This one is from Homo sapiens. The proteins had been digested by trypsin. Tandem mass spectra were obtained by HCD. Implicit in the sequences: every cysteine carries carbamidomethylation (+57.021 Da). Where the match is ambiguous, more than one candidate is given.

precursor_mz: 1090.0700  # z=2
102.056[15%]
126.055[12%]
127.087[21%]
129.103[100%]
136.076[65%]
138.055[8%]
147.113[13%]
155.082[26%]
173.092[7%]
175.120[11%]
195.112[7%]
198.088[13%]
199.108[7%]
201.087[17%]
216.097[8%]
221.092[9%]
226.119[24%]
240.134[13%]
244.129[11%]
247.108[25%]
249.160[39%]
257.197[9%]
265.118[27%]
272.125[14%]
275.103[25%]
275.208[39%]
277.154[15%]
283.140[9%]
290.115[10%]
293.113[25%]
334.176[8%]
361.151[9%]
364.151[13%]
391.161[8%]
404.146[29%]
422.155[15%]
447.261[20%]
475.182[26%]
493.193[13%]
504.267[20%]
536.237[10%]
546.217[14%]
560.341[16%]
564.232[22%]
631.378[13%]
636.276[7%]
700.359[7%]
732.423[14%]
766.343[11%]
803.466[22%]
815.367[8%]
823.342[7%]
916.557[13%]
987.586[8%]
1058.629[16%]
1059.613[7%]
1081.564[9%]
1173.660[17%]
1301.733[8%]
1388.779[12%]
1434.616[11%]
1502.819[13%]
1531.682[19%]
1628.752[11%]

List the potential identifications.
EYEAALNSKDAALATALGDKK
P(correct): 99%
Other contenders: none

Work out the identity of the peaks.
a1 = 102.056, y1-H2O = 129.103, immonium Y = 136.076, y1 = 147.113, internal AT-H2O = 155.082, internal AT = 173.092, internal EA = 201.087, internal KD = 244.129, y2-H2O = 257.197, a2 = 265.118, internal EAA = 272.125, b2-H2O = 275.103, y2 = 275.208, b2 = 293.113, internal YEA = 364.151, b3-H2O = 404.146, b3 = 422.155, y4 = 447.261, b4-H2O = 475.182, b4 = 493.193, a5 = 536.237, b5-H2O = 546.217, y5 = 560.341, b5 = 564.232, y6 = 631.378, y7 = 732.423, y8 = 803.466, y9 = 916.557, y10 = 987.586, y11 = 1058.629, p-NH3 2+ = 1081.564, y12 = 1173.660, y13 = 1301.733, y14 = 1388.779, y15 = 1502.819

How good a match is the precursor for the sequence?
Using the theoretical m/z of 1090.0657, one obtains an error of +4.0 ppm.

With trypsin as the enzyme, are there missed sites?
2 left uncut: after K9 and K20.